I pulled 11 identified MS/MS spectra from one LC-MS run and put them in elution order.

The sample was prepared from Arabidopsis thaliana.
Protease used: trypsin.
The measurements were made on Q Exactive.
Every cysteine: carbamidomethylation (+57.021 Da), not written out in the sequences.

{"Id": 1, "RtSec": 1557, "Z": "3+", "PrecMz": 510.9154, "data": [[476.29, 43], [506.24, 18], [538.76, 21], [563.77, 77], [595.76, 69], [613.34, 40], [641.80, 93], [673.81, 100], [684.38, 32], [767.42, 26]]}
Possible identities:
* ALGVDEDM[+15.9949]AHTSIR (prob. 0.90)
Mods: oxidation on M8 | Precursor mass error: +6.5 ppm | Neutral mass: 1529.724 Da
Peak labels: 476.29 (y4), 613.34 (y5), 684.38 (y6), 595.76 (y10(2+)), 673.81 (y12(2+)), 767.42 (y7-CH4SO), 563.77 (y10-CH4SO(2+))

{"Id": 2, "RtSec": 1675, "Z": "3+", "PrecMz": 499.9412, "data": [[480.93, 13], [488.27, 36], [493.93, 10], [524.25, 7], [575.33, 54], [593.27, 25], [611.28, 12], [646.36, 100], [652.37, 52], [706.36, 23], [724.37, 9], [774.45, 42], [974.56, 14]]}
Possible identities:
* GHSLESIKASIEAR (prob. 0.90)
Mods: none | Precursor mass error: +4.7 ppm | Neutral mass: 1496.802 Da
Peak labels: 575.33 (y5), 646.36 (y6), 774.45 (y7), 974.56 (y9), 652.37 (y12(2+)), 480.93 (y13(3+)), 524.25 (b5), 611.28 (b6), 724.37 (b7), 593.27 (b6-H2O), 706.36 (b7-H2O), 493.93 (prec-H2O(3+))

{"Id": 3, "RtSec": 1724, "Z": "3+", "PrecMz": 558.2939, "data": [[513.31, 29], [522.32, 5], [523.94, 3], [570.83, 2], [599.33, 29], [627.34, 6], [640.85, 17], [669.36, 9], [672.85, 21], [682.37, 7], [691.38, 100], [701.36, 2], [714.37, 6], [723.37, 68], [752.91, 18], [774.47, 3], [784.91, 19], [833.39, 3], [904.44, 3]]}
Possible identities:
* NITM[+15.9949]GDSFIRPHLR (prob. 0.90)
Mods: oxidation on M4 | Precursor mass error: +5.0 ppm | Neutral mass: 1671.860 Da
Peak labels: 522.32 (y4), 513.31 (y8(2+)), 570.83 (y9(2+)), 599.33 (y10(2+)), 672.85 (y11(2+)), 723.37 (y12(2+)), 691.38 (y12-CH4SO(2+)), 714.37 (y12-H2O(2+))

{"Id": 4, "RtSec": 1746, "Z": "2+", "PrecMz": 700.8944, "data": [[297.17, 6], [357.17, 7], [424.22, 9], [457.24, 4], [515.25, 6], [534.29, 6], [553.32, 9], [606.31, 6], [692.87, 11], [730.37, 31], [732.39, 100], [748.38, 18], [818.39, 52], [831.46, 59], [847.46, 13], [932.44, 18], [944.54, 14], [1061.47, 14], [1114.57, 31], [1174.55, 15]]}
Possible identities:
* QQLSLVLQRCR (prob. 0.90)
Mods: only the fixed ones | Precursor mass error: +1.7 ppm | Neutral mass: 1399.774 Da
Peak labels: 732.39 (y5), 831.46 (y6), 944.54 (y7), 457.24 (b4)

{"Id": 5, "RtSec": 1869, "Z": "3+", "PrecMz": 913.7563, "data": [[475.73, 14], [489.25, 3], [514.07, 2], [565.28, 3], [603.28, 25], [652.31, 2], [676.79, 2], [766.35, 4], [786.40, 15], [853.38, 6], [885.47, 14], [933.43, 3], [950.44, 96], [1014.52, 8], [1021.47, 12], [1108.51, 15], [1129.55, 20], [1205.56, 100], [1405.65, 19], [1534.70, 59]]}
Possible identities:
* KETSSGPVVEDFEEPSAPSNYNEAR (prob. 0.99)
Mods: none | Precursor mass error: +6.0 ppm | Neutral mass: 2738.247 Da
Peak labels: 489.25 (y4), 652.31 (y5), 766.35 (y6), 853.38 (y7), 950.44 (y8), 475.73 (y8(2+)), 1021.47 (y9), 1108.51 (y10), 1205.56 (y11), 603.28 (y11(2+)), 786.40 (b8), 885.47 (b9), 1014.52 (b10), 1129.55 (b11), 565.28 (b11(2+)), 1405.65 (b13), 1534.70 (b14)

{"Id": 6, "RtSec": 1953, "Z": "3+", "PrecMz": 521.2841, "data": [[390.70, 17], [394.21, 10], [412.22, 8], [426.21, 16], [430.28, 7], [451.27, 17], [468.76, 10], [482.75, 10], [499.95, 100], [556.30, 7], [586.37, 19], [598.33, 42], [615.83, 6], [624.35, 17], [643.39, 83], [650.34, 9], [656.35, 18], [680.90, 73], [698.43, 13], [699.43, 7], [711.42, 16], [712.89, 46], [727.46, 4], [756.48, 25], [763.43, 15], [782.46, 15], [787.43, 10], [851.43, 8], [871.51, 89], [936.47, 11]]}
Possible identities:
* HLRPEM[+15.9949]ALFYLR (prob. 0.99)
Mods: oxidation on M6 | Precursor mass error: +4.5 ppm | Neutral mass: 1560.830 Da
Peak labels: 451.27 (y3), 598.33 (y4), 711.42 (y5), 782.46 (y6), 656.35 (y10(2+)), 712.89 (y11(2+)), 390.70 (b6(2+)), 851.43 (b7), 426.21 (b7(2+)), 482.75 (b8(2+)), 556.30 (b9(2+)), 624.35 (y10-CH4SO(2+)), 680.90 (y11-CH4SO(2+)), 787.43 (b7-CH4SO), 499.95 (prec-CH4SO(3+))

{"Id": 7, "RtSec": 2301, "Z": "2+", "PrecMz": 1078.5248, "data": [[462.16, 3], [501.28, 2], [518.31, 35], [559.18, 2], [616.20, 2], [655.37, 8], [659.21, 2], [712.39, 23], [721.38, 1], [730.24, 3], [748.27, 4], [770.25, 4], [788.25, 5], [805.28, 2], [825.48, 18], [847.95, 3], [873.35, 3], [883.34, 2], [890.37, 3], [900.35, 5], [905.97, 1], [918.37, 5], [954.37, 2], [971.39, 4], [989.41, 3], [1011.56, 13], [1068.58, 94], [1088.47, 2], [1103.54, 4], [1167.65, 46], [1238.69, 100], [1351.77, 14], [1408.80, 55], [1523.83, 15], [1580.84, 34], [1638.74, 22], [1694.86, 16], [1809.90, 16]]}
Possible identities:
* AGSMDNGDGIAVGWLGHPVFR (prob. 0.99)
Mods: none | Precursor mass error: +3.8 ppm | Neutral mass: 2155.035 Da
Peak labels: 518.31 (y4), 655.37 (y5), 712.39 (y6), 825.48 (y7), 1011.56 (y8), 1068.58 (y9), 1167.65 (y10), 1238.69 (y11), 1351.77 (y12), 1408.80 (y13), 1523.83 (y14), 1580.84 (y15), 1694.86 (y16), 847.95 (y16(2+)), 1809.90 (y17), 748.27 (b8), 805.28 (b9), 918.37 (b10), 989.41 (b11), 1088.47 (b12), 1638.74 (b17), 501.28 (y4-NH3), 559.18 (b6-NH3), 616.20 (b7-NH3), 730.24 (b8-H2O), 788.25 (b9-NH3), 900.35 (b10-H2O), 971.39 (b11-H2O), 890.37 (a10)

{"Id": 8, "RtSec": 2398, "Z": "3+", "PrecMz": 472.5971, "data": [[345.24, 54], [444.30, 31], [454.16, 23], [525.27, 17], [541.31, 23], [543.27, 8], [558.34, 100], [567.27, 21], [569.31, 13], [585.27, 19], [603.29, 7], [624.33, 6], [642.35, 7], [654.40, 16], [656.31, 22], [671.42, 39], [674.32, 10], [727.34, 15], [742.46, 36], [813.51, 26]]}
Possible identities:
* EGMATLAALNVLGR (prob. 0.90)
Mods: none | Precursor mass error: +6.5 ppm | Neutral mass: 1414.769 Da
Peak labels: 558.34 (y5), 671.42 (y6), 742.46 (y7), 813.51 (y8), 603.29 (b6), 674.32 (b7), 541.31 (y5-NH3), 654.40 (y6-NH3), 585.27 (b6-H2O), 656.31 (b7-H2O), 727.34 (b8-H2O)

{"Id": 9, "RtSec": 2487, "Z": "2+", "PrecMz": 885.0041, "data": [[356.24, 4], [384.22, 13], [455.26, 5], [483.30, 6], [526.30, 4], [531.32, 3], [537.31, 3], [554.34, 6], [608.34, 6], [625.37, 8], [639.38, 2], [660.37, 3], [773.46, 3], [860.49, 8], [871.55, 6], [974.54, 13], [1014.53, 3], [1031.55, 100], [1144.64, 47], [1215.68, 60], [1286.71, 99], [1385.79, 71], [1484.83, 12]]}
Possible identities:
* ANVVVAALGNSLEVVASR (prob. 0.99)
Mods: none | Precursor mass error: +5.3 ppm | Neutral mass: 1767.994 Da
Peak labels: 531.32 (y5), 660.37 (y6), 773.46 (y7), 860.49 (y8), 974.54 (y9), 1031.55 (y10), 1144.64 (y11), 1215.68 (y12), 608.34 (y12(2+)), 1286.71 (y13), 1385.79 (y14), 1484.83 (y15), 384.22 (b4), 483.30 (b5), 554.34 (b6), 625.37 (b7), 1014.53 (y10-NH3), 537.31 (b6-NH3)

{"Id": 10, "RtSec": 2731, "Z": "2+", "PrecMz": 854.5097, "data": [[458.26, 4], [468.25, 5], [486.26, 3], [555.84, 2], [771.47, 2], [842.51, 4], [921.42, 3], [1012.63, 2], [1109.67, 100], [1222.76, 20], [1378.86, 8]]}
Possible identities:
* ESIGVIPGLAVILVGDR (prob. 0.90)
Mods: none | Precursor mass error: +6.9 ppm | Neutral mass: 1707.005 Da
Peak labels: 771.47 (y7), 842.51 (y8), 1012.63 (y10), 1109.67 (y11), 1222.76 (y12), 1378.86 (y14), 486.26 (b5), 468.25 (b5-H2O), 458.26 (a5)

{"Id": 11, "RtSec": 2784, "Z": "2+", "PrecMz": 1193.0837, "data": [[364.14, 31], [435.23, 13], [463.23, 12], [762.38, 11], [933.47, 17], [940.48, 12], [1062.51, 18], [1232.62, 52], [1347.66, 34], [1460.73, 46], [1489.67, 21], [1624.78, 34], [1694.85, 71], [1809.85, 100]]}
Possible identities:
* YEAVIDAYLDGLEASGLDDLSR (prob. 0.90)
Mods: none | Precursor mass error: +6.1 ppm | Neutral mass: 2384.153 Da
Peak labels: 933.47 (y9), 1062.51 (y10), 1232.62 (y12), 1347.66 (y13), 1460.73 (y14), 1694.85 (y16), 1809.85 (y17), 463.23 (b4), 762.38 (b7)